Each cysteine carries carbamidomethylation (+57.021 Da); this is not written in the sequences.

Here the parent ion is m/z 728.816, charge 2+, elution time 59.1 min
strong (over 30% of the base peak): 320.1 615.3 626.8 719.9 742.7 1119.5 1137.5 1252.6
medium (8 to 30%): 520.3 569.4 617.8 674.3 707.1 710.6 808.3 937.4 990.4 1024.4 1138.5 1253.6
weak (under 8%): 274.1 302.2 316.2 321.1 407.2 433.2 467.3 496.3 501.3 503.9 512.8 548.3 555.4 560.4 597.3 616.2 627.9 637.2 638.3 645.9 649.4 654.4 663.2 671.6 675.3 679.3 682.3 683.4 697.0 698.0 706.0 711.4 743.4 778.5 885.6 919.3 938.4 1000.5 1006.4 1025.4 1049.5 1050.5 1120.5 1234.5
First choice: VEHTPDEESIDW [0.99]
Mods: none
Matched intensity: 69%
Protein match: Vesicular integral-membrane protein VIP36 (LMAN2, Q12907)
Residues: 278-289
Neutral mass: 1455.617 Da
Peak annotations: y2 at 320.1; y3 at 433.2; y4 at 520.3; y5 at 649.4; y6 at 778.5; y8 at 990.4; y10^2+ at 615.3; b4 at 467.3; b6 at 679.3; b7 at 808.3; b8 at 937.4; b9 at 1024.4; b10 at 1137.5; b10^2+ at 569.4; b11 at 1252.6; b11^2+ at 626.8; y2-H2O at 302.2; b8-H2O at 919.3; b9-H2O at 1006.4; b10-H2O at 1119.5; b11-H2O at 1234.5; b11-H2O^2+ at 617.8; parent-H2O^2+ at 719.9; b8 M+1 at 938.4; b9 M+1 at 1025.4; b10-H2O M+1 at 1120.5; b10 M+1 at 1138.5; b11 M+1 at 1253.6

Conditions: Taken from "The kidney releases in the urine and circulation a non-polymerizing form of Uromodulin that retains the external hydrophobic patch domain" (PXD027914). Species: Homo sapiens. Sample details: method: Orbitrap Fusion Lumos, chymotrypsin digest, CID. Proteolysis was carried out with chymotrypsin. The peptide ions were fragmented by CID. Fragment masses are of low resolution, good to about 0.5 m/z.